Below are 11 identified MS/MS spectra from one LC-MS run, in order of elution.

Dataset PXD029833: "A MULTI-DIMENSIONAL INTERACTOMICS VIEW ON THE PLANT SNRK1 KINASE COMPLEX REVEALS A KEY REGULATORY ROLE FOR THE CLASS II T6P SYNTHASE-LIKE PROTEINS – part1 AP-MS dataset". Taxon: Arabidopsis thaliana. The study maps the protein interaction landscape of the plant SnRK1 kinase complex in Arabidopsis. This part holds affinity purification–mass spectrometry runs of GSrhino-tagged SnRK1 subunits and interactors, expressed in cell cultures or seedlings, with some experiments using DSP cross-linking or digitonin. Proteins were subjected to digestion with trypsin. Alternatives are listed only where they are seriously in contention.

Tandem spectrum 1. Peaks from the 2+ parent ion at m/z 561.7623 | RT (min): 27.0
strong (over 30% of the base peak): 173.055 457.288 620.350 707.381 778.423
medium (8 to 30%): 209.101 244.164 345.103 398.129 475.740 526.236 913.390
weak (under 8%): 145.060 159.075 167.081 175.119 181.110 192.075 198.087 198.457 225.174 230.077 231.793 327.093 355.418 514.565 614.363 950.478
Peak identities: a2 145.060 | int. AS 159.075 | b2 173.055 | b3 230.077 | y2 244.164 | b4-H2O 327.093 | b4 345.103 | b5-H2O 398.129 | y4 457.288 | y9(2+) 475.740 | y5 620.350 | y6 707.381 | y7 778.423
First choice: GDGDASYGRPK - 0.99
Elemental formula: C46H71N15O18 | Calculated mass: 1121.5102 Da | Mass error: -0.1 ppm | Bond coverage: 7 of 10 | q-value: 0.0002 | Residues whose order the peaks leave open: G1-D2, G8-R9, P10-K11

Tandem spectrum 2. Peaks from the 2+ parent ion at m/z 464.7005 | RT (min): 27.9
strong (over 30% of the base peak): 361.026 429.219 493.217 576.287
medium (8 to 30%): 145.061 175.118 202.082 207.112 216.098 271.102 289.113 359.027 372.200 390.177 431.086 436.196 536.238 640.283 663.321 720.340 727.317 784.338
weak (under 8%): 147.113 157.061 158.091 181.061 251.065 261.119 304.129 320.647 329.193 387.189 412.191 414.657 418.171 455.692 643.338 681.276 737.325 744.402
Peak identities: b2 145.061 | y1-NH3 158.091 | y1 175.118 | b3 202.082 | a4 261.119 | b4-H2O 271.102 | b4 289.113 | y6(2+) 320.647 | y4-CH4SO 372.200 | b5-H2O 418.171 | y5-CH4SO 429.219 | y4 436.196 | prec-H2O(2+) 455.692 | y5 493.217 | y6-CH4SO 576.287 | y6 640.283 | y7-CH4SO 663.321 | y8-CH4SO 720.340 | y7 727.317 | y8 784.338
First choice: SGGSFGGGM[+15.9949]R - 0.99
Elemental formula: C36H57N13O14S | Calculated mass: 927.3869 Da | Mass error: -0.4 ppm | Bond coverage: 6 of 9 | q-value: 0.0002 | Residues whose order the peaks leave open: S1-G2, G7-M9

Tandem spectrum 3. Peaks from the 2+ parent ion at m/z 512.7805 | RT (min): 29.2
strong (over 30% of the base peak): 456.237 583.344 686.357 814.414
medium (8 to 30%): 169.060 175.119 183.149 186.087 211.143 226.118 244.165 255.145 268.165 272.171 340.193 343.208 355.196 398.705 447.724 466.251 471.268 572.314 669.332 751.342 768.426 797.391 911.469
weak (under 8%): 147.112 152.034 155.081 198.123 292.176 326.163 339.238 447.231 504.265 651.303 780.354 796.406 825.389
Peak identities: y1 175.119 | a2 183.149 | int. PQ-CO 198.123 | b2 211.143 | int. PQ 226.118 | y2-NH3 255.145 | y2 272.171 | y3 343.208 | y7-H2O(2+) 398.705 | y8-H2O(2+) 447.231 | y8-NH3(2+) 447.724 | y8(2+) 456.237 | y4 471.268 | prec-NH3(2+) 504.265 | y5 572.314 | y6-NH3 669.332 | y6 686.357 | y7-H2O 796.406 | y7-NH3 797.391 | y7 814.414 | y8 911.469
First choice: LPQNTQAPR - 0.99
Elemental formula: C43H73N15O14 | Calculated mass: 1023.5461 Da | Mass error: +0.3 ppm | Bond coverage: 8 of 8 | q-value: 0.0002 | Residues whose order the peaks leave open: none

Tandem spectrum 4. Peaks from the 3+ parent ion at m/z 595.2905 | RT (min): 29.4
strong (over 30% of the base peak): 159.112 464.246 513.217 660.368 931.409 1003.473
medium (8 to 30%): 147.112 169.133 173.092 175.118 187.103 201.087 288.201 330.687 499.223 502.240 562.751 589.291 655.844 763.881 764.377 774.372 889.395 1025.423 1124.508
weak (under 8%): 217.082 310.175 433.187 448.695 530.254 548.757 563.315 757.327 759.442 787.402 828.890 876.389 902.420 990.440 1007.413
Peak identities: y1 175.118 | int. ES 217.082 | y6(2+) 330.687 | b8(2+) 448.695 | y4 464.246 | b9(2+) 513.217 | b10(2+) 562.751 | y5 563.315 | prec-H2O(3+) 589.291 | y11(2+) 655.844 | y6 660.368 | y7 759.442 | y13(2+) 763.881 | b9-H2O 1007.413 | b9 1025.423 | b10 1124.508
First choice: AGESEHREEVPVTTSR - 0.99
Elemental formula: C72H118N24O29 | Calculated mass: 1782.8497 Da | Mass error: +0.0 ppm | Bond coverage: 8 of 15 | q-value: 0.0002 | Residues whose order the peaks leave open: A1-E3, S4-E5, H6-E8, T13-S15

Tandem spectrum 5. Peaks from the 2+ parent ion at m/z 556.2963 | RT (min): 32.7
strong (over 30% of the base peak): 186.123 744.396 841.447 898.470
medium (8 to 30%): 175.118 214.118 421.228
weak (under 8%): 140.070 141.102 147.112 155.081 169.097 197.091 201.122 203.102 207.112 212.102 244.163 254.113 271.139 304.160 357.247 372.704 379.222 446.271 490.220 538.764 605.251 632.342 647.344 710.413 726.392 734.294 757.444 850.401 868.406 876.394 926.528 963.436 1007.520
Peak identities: int. GP 155.081 | y1 175.118 | a2 186.123 | b2-NH3 197.091 | b2 214.118 | b3-NH3 254.113 | b3 271.139 | y7(2+) 372.704 | y8(2+) 421.228 | y4 446.271 | y6 647.344 | y7-H2O 726.392 | y7 744.396 | y8 841.447 | y9 898.470
First choice: NVGPPSNTGIR - 0.99
Elemental formula: C46H78N16O16 | Calculated mass: 1110.5782 Da | Mass error: -0.1 ppm | Bond coverage: 6 of 10 | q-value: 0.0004 | Residues whose order the peaks leave open: N1-V2, S6-N7, T8-I10

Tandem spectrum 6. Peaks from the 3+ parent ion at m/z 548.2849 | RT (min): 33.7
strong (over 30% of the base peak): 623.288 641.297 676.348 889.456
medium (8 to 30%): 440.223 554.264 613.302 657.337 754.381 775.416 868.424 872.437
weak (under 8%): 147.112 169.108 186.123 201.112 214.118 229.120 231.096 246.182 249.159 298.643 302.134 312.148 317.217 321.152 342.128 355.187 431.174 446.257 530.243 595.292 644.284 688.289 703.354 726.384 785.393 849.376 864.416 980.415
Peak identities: y1 147.112 | int. NV-CO 186.123 | int. NV 214.118 | int. ET 231.096 | y2 246.182 | int. TEA 302.134 | b6-H2O(2+) 312.148 | y3 317.217 | b6(2+) 321.152 | int. ETEA 431.174 | b4 440.223 | y4 446.257 | b5 554.264 | a6 613.302 | b6-H2O 623.288 | b6 641.297 | y6 676.348 | a7 726.384 | b7 754.381 | y7 775.416 | b8 868.424 | y8-NH3 872.437 | y8 889.456
First choice: RPADNSINVETEAVK - 0.99
Elemental formula: C68H115N21O26 | Calculated mass: 1641.8322 Da | Mass error: +0.4 ppm | Bond coverage: 10 of 14 | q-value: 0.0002 | Residues whose order the peaks leave open: R1-D4, E10-T11

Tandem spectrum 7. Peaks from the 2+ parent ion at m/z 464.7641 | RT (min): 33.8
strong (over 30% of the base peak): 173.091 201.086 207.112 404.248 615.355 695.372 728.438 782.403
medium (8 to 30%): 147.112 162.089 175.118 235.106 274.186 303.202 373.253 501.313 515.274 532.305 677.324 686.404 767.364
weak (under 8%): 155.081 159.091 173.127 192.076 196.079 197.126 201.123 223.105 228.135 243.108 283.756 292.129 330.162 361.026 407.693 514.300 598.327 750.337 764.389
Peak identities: a2 173.091 | y1 175.118 | b2 201.086 | int. LN 228.135 | int. NQ 243.108 | y2 274.186 | y3 373.253 | y4 501.313 | y5-NH3 598.327 | y5 615.355 | y6 728.438
First choice: AELNQVVR - 0.99
Elemental formula: C39H69N13O13 | Calculated mass: 927.5138 Da | Mass error: -0.1 ppm | Bond coverage: 6 of 7 | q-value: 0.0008 | Residues whose order the peaks leave open: A1-E2
Likely interfering peptide: FSYQTGVK [z=2] - y1 147.112 | b2 235.106 | y3 303.202 | y4 404.248 | y5 532.305 | y6 695.372 | y7 782.403

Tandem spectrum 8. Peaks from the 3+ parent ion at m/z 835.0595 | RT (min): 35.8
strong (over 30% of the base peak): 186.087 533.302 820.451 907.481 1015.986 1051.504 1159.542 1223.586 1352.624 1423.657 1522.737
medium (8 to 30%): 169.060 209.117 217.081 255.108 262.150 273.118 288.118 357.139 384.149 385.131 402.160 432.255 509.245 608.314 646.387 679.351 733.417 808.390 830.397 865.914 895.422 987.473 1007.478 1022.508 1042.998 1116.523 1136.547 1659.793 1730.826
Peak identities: b2-NH3 169.060 | b2 186.087 | int. SE 217.081 | b3-H2O 255.108 | y2 262.150 | b3 273.118 | int. SEA 288.118 | b4-H2O 384.149 | b4-NH3 385.131 | b4 402.160 | y4 432.255 | y5 533.302 | y6 646.387 | y7 733.417 | y8 820.451 | y16(2+) 830.397 | y17(2+) 865.914 | y9 907.481 | y20(2+) 987.473 | y21-NH3(2+) 1007.478 | y21(2+) 1015.986 | y10 1022.508 | y22-NH3(2+) 1042.998 | y22(2+) 1051.504 | y11 1136.547 | y24(2+) 1159.542 | y12 1223.586 | y13 1352.624 | y14 1423.657 | y15 1522.737 | y16 1659.793 | y17 1730.826
First choice: ANSEAGGSVAHVAESNDSSSLTGISR - 0.99
Elemental formula: C99H163N33O43 | Calculated mass: 2502.1583 Da | Mass error: -0.6 ppm | Bond coverage: 20 of 25 | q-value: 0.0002 | Residues whose order the peaks leave open: A1-N2, G7-V9, G23-I24, S25-R26

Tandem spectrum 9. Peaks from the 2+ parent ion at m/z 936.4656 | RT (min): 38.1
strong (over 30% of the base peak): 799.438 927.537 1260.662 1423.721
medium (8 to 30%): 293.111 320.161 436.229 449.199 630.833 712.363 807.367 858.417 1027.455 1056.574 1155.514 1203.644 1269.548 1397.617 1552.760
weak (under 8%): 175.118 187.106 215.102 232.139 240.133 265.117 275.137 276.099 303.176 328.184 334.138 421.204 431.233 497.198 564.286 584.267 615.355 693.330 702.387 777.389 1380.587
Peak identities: y1 175.118 | int. YE-CO 265.117 | int. YE 293.111 | y2 303.176 | b3 320.161 | int. GFE 334.138 | a4 421.204 | y3 431.233 | b4 449.199 | int. EYGF 497.198 | y5 615.355 | y11(2+) 630.833 | y6 702.387 | y12(2+) 712.363 | y7 799.438 | y14(2+) 858.417 | y8 927.537 | y9 1056.574 | y10 1203.644 | y11 1260.662 | y12 1423.721 | y13 1552.760
First choice: GVYEYGFEKPSAIQQR - 0.99
Elemental formula: C85H126N22O26 | Calculated mass: 1870.9214 Da | Mass error: -2.5 ppm | Bond coverage: 13 of 15 | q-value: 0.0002 | Residues whose order the peaks leave open: G1-V2, A12-I13

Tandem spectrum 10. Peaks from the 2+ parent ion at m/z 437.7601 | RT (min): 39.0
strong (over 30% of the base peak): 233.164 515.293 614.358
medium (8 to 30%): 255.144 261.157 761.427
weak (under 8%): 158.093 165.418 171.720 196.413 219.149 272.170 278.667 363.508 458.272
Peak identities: y1-NH3 158.093 | a2 233.164 | y2-NH3 255.144 | b2 261.157 | y2 272.170 | y4 458.272 | y5 515.293 | y6 614.358 | y7 761.427
First choice: LFVGSVPR - 0.99
Elemental formula: C41H67N11O10 | Calculated mass: 873.5072 Da | Mass error: -1.8 ppm | Bond coverage: 5 of 7 | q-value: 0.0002 | Residues whose order the peaks leave open: S5-V6, P7-R8

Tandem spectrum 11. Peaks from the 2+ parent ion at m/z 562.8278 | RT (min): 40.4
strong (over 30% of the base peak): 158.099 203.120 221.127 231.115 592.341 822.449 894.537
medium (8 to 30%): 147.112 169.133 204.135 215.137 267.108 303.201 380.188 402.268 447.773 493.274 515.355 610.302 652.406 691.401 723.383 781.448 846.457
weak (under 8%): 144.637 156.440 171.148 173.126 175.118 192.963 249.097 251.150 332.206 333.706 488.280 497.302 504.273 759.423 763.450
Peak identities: y1 147.112 | a2 203.120 | y2 204.135 | b2 231.115 | int. EH-H2O 249.097 | int. HL 251.150 | int. EH 267.108 | y3 303.201 | int. LEH 380.188 | y4 402.268 | y8(2+) 447.773 | int. LEHL 493.274 | y9(2+) 497.302 | y5 515.355 | b5 610.302 | y6 652.406 | b6 723.383 | y7-H2O 763.450 | y7 781.448 | b7 822.449 | y8 894.537
First choice: MVLEHLVVGK - 0.99
Elemental formula: C51H89N13O13S | Calculated mass: 1123.6424 Da | Mass error: -1.2 ppm | Bond coverage: 9 of 9 | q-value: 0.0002 | Residues whose order the peaks leave open: none